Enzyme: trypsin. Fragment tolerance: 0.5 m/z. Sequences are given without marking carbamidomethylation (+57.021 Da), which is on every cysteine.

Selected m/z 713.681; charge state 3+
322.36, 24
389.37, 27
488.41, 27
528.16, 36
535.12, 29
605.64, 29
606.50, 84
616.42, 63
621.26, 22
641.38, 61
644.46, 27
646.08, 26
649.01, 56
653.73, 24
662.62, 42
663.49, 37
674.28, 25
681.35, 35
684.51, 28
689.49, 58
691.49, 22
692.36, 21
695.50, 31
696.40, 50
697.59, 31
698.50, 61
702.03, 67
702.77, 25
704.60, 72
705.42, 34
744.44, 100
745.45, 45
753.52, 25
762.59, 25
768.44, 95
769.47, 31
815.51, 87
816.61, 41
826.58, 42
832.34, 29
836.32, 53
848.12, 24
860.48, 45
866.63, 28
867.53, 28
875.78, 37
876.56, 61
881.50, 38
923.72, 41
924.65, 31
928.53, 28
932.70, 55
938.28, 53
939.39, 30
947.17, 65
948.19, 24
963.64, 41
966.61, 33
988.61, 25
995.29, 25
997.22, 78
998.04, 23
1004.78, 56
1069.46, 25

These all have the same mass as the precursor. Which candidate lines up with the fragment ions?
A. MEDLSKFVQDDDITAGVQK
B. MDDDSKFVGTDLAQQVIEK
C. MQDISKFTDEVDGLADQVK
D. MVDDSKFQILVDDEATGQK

B

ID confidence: 99%
Peak annotations:
m/z 389.37: y3
m/z 488.41: y4
m/z 616.42: y5
m/z 744.44: y6
m/z 815.51: y7
m/z 928.53: y8
m/z 832.34: y15++
m/z 947.17: y17++
m/z 1004.78: y18++
m/z 938.28: b8
m/z 995.29: b9
m/z 606.50: b11++
m/z 698.50: b13++
m/z 762.59: b14++
m/z 826.58: b15++
m/z 875.78: b16++
m/z 932.70: b17++
m/z 997.22: b18++
m/z 674.28: b6-H2O
m/z 753.52: b14-H2O++
m/z 745.45: y6 isotope
m/z 816.61: y7 isotope
m/z 939.39: b8 isotope